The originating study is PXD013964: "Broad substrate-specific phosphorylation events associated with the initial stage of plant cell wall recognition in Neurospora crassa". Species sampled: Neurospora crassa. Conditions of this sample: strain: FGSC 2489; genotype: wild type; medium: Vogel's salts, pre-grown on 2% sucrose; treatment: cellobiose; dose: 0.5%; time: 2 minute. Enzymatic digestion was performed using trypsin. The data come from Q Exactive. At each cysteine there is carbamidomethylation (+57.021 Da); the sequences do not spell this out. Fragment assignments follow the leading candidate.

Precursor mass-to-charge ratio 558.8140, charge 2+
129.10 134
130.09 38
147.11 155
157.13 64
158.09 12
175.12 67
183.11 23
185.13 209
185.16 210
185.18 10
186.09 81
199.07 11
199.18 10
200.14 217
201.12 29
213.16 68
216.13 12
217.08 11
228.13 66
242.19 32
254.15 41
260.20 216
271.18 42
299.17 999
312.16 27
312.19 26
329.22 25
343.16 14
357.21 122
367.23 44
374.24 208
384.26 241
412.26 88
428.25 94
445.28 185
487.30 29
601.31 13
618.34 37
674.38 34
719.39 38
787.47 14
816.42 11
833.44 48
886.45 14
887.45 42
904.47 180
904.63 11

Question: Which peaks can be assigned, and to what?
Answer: 175.12 [y1+], 487.30 [y4+], 618.34 [y5+], 719.39 [y6+], 833.44 [y7+], 904.47 [y8+], 213.16 [b2+], 158.09 [y1-NH3+], 601.31 [y5-NH3+], 886.45 [y8-H2O+], 887.45 [y8-NH3+], 185.16 [a2+]

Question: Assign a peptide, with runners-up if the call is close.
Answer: LVANTMLAQR
Estimated probability: 99%
Other possibilities: none in contention